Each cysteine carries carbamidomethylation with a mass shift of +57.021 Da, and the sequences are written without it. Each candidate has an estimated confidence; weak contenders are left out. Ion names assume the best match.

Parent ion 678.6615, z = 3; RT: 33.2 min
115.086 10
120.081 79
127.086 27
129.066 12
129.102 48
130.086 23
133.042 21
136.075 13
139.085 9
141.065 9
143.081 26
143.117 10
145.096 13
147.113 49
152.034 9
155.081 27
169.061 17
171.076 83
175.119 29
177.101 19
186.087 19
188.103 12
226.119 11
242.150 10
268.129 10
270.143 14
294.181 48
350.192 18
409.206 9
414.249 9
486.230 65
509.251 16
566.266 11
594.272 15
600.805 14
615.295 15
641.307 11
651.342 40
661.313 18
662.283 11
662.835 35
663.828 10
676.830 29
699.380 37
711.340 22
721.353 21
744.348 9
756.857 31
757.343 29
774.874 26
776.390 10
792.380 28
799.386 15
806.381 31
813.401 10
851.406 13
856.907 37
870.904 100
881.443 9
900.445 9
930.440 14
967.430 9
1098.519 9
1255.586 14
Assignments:
120.081,immonium F
129.102,y(1)-H2O
130.086,y(1)-NH3
133.042,immonium C(cam)
147.113,y(1)
177.101,b(3)-H2O++
294.181,y(2)
486.230,b(4)
641.307,b(12)++
676.830,b(13)++
756.857,b(14)++
774.874,y(14)++
806.381,b(15)++
851.406,b(7)-NH3
870.904,b(16)++
Best candidate: [+27.9949]-SVRDPERPGTSAACVEFK
P(correct): 0.25
Other possibilities: something else (prob. 0.75)

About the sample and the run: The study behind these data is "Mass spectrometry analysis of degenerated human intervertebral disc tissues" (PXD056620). This sample is of Homo sapiens origin. Sample details: material: intervertebral disc; clinical group: degenerative disc disease. The proteins were cleaved with trypsin. Peptides were fragmented with HCD and the spectra were recorded on Q Exactive HF.